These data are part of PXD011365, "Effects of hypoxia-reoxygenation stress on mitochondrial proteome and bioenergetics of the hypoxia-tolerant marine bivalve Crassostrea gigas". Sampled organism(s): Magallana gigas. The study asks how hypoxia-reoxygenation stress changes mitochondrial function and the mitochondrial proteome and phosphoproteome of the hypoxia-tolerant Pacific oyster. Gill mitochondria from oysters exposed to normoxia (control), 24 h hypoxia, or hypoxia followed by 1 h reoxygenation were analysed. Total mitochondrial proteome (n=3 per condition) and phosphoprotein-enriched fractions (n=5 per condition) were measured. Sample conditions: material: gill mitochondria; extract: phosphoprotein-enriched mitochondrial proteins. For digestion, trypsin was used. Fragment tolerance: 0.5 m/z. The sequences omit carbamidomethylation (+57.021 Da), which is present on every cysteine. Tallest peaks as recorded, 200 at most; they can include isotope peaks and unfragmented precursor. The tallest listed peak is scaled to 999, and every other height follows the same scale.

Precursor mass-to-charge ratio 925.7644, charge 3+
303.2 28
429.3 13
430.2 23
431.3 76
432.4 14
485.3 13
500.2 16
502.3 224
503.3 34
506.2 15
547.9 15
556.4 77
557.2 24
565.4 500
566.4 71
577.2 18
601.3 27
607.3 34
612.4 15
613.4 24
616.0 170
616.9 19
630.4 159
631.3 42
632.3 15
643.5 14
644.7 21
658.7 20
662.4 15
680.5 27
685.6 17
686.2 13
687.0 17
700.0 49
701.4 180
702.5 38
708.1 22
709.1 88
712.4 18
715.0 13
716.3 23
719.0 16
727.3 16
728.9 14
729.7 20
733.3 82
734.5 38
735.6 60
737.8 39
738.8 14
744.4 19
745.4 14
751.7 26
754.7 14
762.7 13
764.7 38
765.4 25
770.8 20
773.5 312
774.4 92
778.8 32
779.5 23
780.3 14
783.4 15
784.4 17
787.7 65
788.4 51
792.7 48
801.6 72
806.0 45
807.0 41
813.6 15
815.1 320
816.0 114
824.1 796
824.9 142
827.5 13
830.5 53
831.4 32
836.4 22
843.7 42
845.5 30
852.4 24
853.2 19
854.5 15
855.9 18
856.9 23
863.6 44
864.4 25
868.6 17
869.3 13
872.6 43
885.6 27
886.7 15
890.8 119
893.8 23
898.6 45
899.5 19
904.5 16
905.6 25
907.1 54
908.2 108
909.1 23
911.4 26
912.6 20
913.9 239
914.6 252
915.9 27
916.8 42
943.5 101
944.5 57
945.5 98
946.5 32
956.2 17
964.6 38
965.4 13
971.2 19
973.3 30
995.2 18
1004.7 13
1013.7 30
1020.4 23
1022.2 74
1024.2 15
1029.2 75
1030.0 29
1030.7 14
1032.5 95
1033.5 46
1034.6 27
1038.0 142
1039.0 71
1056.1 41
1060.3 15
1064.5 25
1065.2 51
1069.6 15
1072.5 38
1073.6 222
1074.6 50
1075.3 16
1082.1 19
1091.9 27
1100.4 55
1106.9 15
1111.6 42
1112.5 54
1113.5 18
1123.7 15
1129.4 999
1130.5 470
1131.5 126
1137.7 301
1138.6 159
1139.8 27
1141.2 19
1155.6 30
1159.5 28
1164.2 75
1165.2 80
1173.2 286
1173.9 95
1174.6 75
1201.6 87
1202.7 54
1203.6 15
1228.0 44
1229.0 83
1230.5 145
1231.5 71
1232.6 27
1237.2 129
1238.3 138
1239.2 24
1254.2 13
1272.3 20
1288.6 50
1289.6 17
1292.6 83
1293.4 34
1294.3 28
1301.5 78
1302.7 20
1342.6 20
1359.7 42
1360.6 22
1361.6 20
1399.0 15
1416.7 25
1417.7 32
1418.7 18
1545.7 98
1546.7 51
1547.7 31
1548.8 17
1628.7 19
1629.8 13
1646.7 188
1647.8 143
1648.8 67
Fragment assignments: 303.2 = y2, 430.2 = b4-18, 431.3 = y3, 432.4 = y3 M+1, 502.3 = y4, 503.3 = y4 M+1, 565.4 = y10^2, 616.0 = y11^2, 630.4 = y5, 631.3 = y5 M+1, 701.4 = y6, 702.5 = y6 M+1, 709.1 = b12^2, 716.3 = b6-17, 733.3 = b6, 734.5 = b6 M+1, 773.5 = b13^2, 815.1 = b14-18^2, 824.1 = b14^2, 852.4 = y15^2, 915.9 = b16^2, 916.8 = y16^2, 943.5 = b8, 944.5 = b8 M+1, 945.5 = y8, 946.5 = y8 M+1, 1032.5 = y9, 1033.5 = y9 M+1, 1038.0 = b18^2, 1072.5 = b9, 1073.6 = b19^2, 1112.5 = y10-17, 1113.5 = y10-17 M+1, 1129.4 = y10, 1130.5 = y10 M+1, 1137.7 = b20^2, 1173.2 = b21^2, 1201.6 = b10, 1202.7 = b10 M+1, 1229.0 = y21-18^2 or b22-17^2, 1230.5 = y11, 1231.5 = y11 M+1, 1237.2 = b22^2, 1238.3 = y21^2, 1288.6 = b11, 1289.6 = b11 M+1, 1292.6 = b23-17^2 or b23-18^2, 1359.7 = y12, 1360.6 = y12 M+1, 1416.7 = b12, 1545.7 = b13, 1546.7 = b13 M+1, 1646.7 = b14, 1647.8 = b14 M+1
Assignment: ATQFERPIEESQETPSDEAQAQQR [almost certain, 99%]
Mods: none; Calculated monoisotopic mass: 2774.2743 Da; Mass error: -1.1 ppm; Backbone bonds with an ion: 16 of 23; Stretches of unproven order: A1-Q3, F4-R6, P7-I8, D17-E18, Q23-R24